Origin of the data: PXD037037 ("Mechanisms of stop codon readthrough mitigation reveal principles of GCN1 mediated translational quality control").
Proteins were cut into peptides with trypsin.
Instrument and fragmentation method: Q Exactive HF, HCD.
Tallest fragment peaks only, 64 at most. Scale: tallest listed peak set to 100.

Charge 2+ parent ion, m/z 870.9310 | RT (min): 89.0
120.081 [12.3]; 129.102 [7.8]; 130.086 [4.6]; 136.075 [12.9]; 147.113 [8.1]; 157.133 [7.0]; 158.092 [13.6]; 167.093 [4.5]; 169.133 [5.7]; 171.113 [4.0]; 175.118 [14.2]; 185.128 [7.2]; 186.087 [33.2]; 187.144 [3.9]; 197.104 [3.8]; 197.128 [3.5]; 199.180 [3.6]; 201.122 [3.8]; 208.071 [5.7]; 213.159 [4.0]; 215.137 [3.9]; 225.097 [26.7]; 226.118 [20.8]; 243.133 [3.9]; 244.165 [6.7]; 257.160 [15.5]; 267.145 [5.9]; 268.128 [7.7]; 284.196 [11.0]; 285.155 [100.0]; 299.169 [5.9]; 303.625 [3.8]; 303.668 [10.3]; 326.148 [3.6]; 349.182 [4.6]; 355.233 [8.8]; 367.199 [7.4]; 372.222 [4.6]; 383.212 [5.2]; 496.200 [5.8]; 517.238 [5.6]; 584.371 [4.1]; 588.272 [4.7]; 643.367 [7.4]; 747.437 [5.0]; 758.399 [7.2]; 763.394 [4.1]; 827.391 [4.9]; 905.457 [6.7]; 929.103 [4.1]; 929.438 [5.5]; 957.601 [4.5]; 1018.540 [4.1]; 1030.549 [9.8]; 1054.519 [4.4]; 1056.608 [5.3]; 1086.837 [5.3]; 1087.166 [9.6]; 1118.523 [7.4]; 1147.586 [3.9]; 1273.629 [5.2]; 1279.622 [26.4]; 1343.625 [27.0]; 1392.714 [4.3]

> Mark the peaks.
147.113 -> y1 +K, 827.391 -> y7, 1118.523 -> y9 +YQ, 1343.625 -> y11 +PQ, 186.087 -> b2 +NA, 285.155 -> b3 +V, 129.102 -> y1-18, 130.086 -> y1-17, 763.394 -> y7-64, 1054.519 -> y9-64, 1279.622 -> y11-64, 1392.714 -> y12-64, 267.145 -> b3-18, 268.128 -> b3-17, 158.092 -> a2, 257.160 -> a3, 171.113 -> int AV, 213.159 -> int VI, 226.118 -> int PQ, 517.238 -> int PQYQ, 588.272 -> int PQYQA, 120.081 -> Imm-F, 136.075 -> Imm-Y

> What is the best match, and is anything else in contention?
NAVIPQYQALFSM[+15.9949]DK (99%)
Probable co-eluting peptide: AIVAIENPADVSVISSR [z=2] - 175.118 -> y1, 185.128 -> b2, 284.196 -> b3, 349.182 -> y3, 355.233 -> b4, 747.437 -> y7, 1030.549 -> y10, 1273.629 -> y12